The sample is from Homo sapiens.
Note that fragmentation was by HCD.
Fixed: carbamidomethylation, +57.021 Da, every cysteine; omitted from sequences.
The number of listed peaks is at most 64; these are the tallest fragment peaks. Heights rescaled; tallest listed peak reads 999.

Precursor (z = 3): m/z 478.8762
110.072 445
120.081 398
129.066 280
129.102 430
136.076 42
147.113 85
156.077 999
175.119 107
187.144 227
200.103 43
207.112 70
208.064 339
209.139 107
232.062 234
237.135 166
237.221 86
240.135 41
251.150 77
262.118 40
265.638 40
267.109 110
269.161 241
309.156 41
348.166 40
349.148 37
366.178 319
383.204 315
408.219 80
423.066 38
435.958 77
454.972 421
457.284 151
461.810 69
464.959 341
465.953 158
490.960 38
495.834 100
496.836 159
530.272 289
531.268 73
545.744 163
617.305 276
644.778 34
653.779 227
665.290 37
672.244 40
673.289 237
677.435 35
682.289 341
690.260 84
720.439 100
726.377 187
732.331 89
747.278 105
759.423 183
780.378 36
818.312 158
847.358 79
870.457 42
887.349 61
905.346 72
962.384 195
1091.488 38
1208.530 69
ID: AGSEKDDDSFNLH
Match confidence: firm
Elemental formula: C59H87N17O25
Matched intensity: 53%
Cleavages seen: 11 of 12
Protein's organism: Homo sapiens
Precursor neutral mass: 1433.607 Da
Order not shown by the fragments: S3-E4
Marked peaks:
156.077	y1
269.161	y2
383.204	y3
530.272	y4
265.638	y4++
617.305	y5
309.156	y5++
732.331	y6
847.358	y7
962.384	y8
545.744	y9++
653.779	y11++
682.289	y12++
129.066	b2
818.312	b8
905.346	b9
251.150	y2-H2O
366.178	y3-NH3
644.778	y11-H2O++
673.289	y12-H2O++
262.118	internal FN
349.148	internal SFN
110.072	H immonium
120.081	F immonium